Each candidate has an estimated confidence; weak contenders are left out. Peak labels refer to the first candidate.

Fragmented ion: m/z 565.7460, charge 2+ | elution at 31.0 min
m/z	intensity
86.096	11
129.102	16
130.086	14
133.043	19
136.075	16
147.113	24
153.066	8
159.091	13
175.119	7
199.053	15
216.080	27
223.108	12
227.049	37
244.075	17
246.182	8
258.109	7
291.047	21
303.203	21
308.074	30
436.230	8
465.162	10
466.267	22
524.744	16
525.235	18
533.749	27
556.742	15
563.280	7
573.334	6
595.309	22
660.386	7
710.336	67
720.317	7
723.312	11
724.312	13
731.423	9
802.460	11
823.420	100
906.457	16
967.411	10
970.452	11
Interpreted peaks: 147.113 y1 +K; 246.182 y2 +V; 303.203 y3 +G; 466.267 y4 +Y; 595.309 y5 +E; 710.336 y6 +D; 823.420 y7 +I; 970.452 y8 +M(ox); 308.074 b2 +C(cam)M(ox); 129.102 y1-H2O; 130.086 y1-NH3; 906.457 y8-CH4SO; 244.075 b2-CH4SO; 133.043 a1; 533.749 prec-CH4SO++; 556.742 prec-H2O++; 465.162 internal DEYG; 86.096 L/I immonium; 136.075 Y immonium
Plausible peptides:
- C(cam)M(ox)IDEYGVK - 0.99
Modified residues: carbamidomethylation on C1 and oxidation on M2 | Elemental formula: C47H75N11O17S2 | Bond coverage: 8 of 8 | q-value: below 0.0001 | Precursor neutral mass: 1129.477 Da | Residues whose order the peaks leave open: none

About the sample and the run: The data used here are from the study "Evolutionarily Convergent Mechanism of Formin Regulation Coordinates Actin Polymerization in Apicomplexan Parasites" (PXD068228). The biological source of the sample is Toxoplasma gondii ME49. Conditions of this sample: strain: ME49; extract: in-gel tryptic digest. The digestion used trypsin. Data acquired on Orbitrap Eclipse.